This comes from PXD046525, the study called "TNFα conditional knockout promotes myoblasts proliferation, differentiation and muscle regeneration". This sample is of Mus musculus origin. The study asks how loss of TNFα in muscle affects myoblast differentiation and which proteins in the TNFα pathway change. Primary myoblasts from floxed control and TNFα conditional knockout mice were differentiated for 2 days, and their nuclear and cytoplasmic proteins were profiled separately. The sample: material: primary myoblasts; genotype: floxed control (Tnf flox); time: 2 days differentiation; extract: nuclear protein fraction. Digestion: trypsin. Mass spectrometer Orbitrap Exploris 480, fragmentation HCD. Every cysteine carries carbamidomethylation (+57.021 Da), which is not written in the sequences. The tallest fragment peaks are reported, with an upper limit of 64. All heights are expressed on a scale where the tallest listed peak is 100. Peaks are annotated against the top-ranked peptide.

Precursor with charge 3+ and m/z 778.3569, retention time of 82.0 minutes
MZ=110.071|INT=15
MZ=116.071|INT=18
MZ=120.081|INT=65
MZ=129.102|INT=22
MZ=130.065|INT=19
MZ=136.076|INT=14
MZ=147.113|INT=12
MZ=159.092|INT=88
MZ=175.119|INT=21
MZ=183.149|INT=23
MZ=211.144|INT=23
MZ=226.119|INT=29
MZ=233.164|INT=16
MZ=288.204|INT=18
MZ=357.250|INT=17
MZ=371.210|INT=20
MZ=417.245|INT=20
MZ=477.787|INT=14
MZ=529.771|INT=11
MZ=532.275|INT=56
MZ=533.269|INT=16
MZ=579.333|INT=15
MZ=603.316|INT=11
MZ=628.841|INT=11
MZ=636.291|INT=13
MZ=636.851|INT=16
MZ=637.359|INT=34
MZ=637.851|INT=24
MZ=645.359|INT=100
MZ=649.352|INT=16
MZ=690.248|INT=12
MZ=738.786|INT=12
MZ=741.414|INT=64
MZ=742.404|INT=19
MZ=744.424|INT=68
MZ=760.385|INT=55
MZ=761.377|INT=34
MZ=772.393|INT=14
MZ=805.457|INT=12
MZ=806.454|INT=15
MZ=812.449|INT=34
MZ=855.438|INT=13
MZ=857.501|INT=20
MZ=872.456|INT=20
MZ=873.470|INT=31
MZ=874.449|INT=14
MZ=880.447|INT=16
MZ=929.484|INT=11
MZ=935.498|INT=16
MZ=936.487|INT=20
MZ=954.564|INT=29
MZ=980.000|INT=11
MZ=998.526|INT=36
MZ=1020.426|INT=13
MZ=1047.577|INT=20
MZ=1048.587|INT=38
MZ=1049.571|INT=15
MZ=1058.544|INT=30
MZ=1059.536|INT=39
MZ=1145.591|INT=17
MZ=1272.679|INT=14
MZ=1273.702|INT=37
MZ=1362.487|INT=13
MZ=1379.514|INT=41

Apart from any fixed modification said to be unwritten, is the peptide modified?
Yes. Modification(s): deamidation on N16.

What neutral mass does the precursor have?
From (m/z − 1.00728) × 3 we get 2332.049 Da.

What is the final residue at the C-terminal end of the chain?
Arginine (R)

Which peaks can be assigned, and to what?
m/z 175.119: y1 +R
m/z 288.204: y2 +I
m/z 417.245: y3 +E
m/z 532.275: y4 +N(+0.98)
m/z 645.359: y5 +L
m/z 744.424: y6 +V
m/z 857.501: y7 +L
m/z 954.564: y8 +P
m/z 477.787: y8++
m/z 1020.426: b8
m/z 1379.514: b11 +EDD
m/z 690.248: b11++
m/z 738.786: b12++ +P
m/z 1362.487: b11-NH3
m/z 110.071: Imm-H
m/z 120.081: Imm-F

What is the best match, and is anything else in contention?
NMFHPMDFEDDPLVLN(+0.98)EIR
Certainty: 99%

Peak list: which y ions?
y1, y2, y3, y4, y5, y6, y7 and y8.

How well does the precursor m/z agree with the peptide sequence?
The expected m/z is 778.3574, making the error -0.7 ppm.

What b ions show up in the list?
b8, b11 and b12.

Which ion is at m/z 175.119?
That peak, m/z 175.119, is y1: the last residue (R), charge 1+.